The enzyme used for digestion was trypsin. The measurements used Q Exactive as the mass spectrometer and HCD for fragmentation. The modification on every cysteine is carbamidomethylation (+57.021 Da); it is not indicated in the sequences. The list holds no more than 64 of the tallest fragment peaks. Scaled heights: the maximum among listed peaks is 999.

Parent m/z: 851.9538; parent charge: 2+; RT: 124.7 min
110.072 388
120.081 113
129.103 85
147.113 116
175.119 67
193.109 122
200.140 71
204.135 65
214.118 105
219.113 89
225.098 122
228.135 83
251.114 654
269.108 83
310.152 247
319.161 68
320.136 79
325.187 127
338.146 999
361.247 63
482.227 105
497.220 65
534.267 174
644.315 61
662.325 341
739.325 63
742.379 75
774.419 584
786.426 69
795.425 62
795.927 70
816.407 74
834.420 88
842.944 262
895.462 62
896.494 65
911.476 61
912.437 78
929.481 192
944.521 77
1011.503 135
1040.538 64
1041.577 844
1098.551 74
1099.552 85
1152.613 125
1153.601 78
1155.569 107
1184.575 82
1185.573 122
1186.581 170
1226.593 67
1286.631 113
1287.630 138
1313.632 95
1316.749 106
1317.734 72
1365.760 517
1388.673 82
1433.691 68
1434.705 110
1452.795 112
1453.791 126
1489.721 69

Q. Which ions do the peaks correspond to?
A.
- y1 +K, 147.113
- y3 +TL, 361.247
- y7, 774.419
- y9 +GL, 944.521
- y10 +P, 1041.577
- y13 +PVQ, 1365.760
- y14 +S, 1452.795
- y15 2+ +H, 795.425
- b2 +(ac)-AH, 251.114
- b3 +S, 338.146
- b5 +PV, 534.267
- b6 +Q, 662.325
- b8 +PG, 816.407
- b9 +L, 929.481
- y1-H2O, 129.103
- y11-NH3, 1152.613
- y15-H2O 2+, 786.426
- b3-H2O, 320.136
- b6-H2O, 644.315
- b9-H2O, 911.476
- a3, 310.152
- prec-H2O 2+, 842.944
- VQ-CO internal, 200.140
- HS internal, 225.098
- VQ internal, 228.135
- PVQ internal, 325.187
- immonium H, 110.072
- y15 2+ 13C, 795.927
- y14 13C, 1453.791

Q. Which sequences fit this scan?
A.
#1 (ac)-AHSPVQPGLPGMQTLK [very high]

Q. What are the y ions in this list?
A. y1, y3, y7, y9, y10, y13, y14 and y15.